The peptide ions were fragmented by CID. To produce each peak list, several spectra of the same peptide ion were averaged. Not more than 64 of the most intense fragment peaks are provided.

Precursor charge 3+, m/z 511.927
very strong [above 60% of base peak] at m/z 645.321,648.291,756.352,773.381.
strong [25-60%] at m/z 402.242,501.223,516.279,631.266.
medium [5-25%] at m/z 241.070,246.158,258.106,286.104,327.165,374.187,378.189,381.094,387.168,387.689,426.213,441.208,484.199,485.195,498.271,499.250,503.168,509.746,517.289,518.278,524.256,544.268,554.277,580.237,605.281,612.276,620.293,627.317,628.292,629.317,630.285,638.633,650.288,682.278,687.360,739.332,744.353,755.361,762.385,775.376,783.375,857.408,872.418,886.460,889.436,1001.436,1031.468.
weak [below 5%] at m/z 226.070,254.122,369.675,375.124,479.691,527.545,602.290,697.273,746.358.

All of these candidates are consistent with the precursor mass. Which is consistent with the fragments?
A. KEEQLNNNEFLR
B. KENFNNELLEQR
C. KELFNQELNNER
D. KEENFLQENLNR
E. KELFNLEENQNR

Best fit: D
Matched b and y ions per candidate: 0 for A, 1 for B, 4 for C, 9 for D and 1 for E.

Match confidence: 0.99
Assignments: 258.106 [internal-QE], 378.189 [y6-18^2], 402.242 [y3], 426.213 [y10^3], 484.199 [b4-17], 485.195 [b4-17 M+1], 498.271 [y4-18], 499.250 [y4-17], 501.223 [b4], 509.746 [b8^2], 516.279 [y4], 517.289 [y4 M+1], 620.293 [a5], 627.317 [y5-18], 628.292 [y5-17], 630.285 [b5-18], 631.266 [b5-17], 645.321 [y5], 648.291 [b5], 744.353 [b6-17], 755.361 [y6-18], 756.352 [y6-17], 773.381 [y6], 872.418 [b7-17], 886.460 [y7], 889.436 [b7], 1001.436 [b8-17]